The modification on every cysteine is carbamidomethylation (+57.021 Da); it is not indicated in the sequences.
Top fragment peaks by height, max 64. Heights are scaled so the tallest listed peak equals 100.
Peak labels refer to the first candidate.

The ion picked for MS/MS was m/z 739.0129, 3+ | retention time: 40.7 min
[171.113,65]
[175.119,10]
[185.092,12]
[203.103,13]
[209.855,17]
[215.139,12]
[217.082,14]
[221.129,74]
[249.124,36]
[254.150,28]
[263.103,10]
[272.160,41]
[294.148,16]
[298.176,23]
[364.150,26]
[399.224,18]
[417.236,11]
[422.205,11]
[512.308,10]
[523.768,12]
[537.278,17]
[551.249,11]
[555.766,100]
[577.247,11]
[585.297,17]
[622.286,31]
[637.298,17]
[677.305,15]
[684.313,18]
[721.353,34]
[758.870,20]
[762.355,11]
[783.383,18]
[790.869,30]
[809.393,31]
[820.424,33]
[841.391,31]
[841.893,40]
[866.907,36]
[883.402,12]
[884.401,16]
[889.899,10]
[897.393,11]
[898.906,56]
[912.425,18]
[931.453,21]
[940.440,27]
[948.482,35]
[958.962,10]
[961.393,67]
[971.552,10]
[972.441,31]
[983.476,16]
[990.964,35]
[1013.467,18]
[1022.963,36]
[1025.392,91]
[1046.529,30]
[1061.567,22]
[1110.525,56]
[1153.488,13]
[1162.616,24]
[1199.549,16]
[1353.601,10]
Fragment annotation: y2 +M[Oxidation]K = 294.148, y9 = 1025.392, y10 +K = 1153.488, y10^2+ = 577.247, y12 +SL = 1353.601, y12^2+ = 677.305, y14^2+ +GI = 762.355, y15^2+ +G = 790.869, y16^2+ +T = 841.391, y17^2+ +D = 898.906, y18^2+ +F = 972.441, y19^2+ +T = 1022.963, b2 +GI = 171.113, b3 +T = 272.160, y9-CH4SO = 961.393, y15-CH4SO^2+ = 758.870, y16-CH4SO^2+ = 809.393, y17-CH4SO^2+ = 866.907, y17-H2O^2+ = 889.899, y18-CH4SO^2+ = 940.440, y19-CH4SO^2+ = 990.964, b3-H2O = 254.150, b10-H2O = 931.453, TFD internal = 364.150, y16^2+ isotope = 841.893
First choice: GITFDTGGISLKPGEGM[Oxidation]DEM[Oxidation]K, probability 99%
Modified residues: oxidation on M17 and oxidation on M20
Mass error: -0.7 ppm
Intensity explained: 48%
Bonds covered: 10 of 20
Species: Cupriavidus necator
Stretches of unproven order: G1-I2, G8-I9, S10-L11, P13-E19, M20-K21
Probable second peptide in the scan: TTLTLQVVAEM[Oxidation]QK, 2+, precursor 739.40. Ions: b2 = 203.103, b4 = 417.236, y3 = 422.205, y4 = 551.249, y5 = 622.286, y6 = 721.353, y7 = 820.424, y8 = 948.482, y9 = 1061.567, y10 = 1162.616

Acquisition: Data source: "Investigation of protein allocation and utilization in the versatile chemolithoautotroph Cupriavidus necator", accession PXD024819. Organism(s): Cupriavidus necator H16. Experimental condition: strain: H16 (DSM 428); genome: GCA_000009285.2; material: whole cells; setting: chemostat steady state; medium: minimal medium, ammonium limitation (fructose carbon source); dilution rate: 0.25 per hour. Peptides were generated by digestion with trypsin. The spectra come from Q Exactive HF, and fragmentation was by HCD.